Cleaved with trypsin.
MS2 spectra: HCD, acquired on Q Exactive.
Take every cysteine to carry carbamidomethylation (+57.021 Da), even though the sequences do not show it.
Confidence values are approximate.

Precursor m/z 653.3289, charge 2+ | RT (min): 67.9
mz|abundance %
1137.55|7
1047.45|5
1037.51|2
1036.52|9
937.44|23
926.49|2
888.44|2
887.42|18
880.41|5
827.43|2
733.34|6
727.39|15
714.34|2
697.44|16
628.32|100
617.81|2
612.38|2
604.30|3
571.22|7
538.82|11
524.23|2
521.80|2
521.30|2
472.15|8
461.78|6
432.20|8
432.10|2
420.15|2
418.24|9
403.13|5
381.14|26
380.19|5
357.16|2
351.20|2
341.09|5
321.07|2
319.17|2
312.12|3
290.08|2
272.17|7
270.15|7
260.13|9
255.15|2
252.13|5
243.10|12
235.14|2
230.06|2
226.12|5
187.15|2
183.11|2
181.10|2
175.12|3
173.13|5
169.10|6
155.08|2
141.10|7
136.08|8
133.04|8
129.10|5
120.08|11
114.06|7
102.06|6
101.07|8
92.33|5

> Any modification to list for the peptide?
No reportable modification.

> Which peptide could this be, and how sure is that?
1. APTVGFEADVGSR - very high

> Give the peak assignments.
175.12 is y1 | 319.17 is y3 | 418.24 is y4 | 604.30 is y6 | 733.34 is y7 | 880.41 is y8 | 937.44 is y9 | 1036.52 is y10 | 1137.55 is y11 | 617.81 is y12²⁺ | 169.10 is b2 | 270.15 is b3 | 432.20 is y8-NH3²⁺ | 252.13 is b3-H2O | 351.20 is b4-H2O | 141.10 is a2 | 102.06 is E immonium | 120.08 is F immonium

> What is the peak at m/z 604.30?
Peak at m/z 604.30, assigned y6: the last 6 residues (ADVGSR), charge 1+.

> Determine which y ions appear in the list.
y1, y3, y4, y6, y7, y8, y9, y10, y11 and y12.